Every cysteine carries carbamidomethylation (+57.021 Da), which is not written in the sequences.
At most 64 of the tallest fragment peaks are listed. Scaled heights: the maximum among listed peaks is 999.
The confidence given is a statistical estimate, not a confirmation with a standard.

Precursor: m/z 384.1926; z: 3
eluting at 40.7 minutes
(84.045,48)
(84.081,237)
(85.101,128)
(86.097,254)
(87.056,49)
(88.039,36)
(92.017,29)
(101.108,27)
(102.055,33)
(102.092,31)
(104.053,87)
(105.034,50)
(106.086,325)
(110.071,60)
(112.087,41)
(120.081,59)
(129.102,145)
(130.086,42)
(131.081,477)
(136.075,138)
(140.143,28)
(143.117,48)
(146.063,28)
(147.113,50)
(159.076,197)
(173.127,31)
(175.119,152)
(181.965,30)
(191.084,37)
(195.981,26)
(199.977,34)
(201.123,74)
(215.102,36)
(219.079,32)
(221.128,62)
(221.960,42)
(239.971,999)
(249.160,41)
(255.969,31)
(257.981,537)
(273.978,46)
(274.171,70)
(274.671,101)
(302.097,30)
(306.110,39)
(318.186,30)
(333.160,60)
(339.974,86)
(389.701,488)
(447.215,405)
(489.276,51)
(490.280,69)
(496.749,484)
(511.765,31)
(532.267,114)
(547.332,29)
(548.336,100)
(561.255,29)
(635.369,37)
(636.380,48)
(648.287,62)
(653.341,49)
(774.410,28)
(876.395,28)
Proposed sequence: SAVDLSCSRR [99%]
PTMs: only the fixed ones | Molecular formula: C44H79N17O17S | Theoretical neutral mass: 1149.5561 Da | Backbone bonds with an ion: 6 of 9 | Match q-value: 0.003 | Protein: Plakophilin-3 (PKP3, Q9Y446) | Taxon: Homo sapiens | Stretches of unproven order: S6-R9
Assignments: 175.119 = y1+, 333.160 = y5++, 389.701 = y6++, 447.215 = y7++, 496.749 = y8++, 532.267 = y9++, 159.076 = b2+, 561.255 = y4-NH3+, 648.287 = y5-NH3+, 876.395 = y7-NH3+, 131.081 = a2+, 86.097 = Imm-L/I, 88.039 = Imm-D, 112.087 = Imm-R-NH3

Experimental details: The study's record names Homo sapiens and Mus musculus. Cleaved with trypsin. For these measurements the instrument was Q Exactive.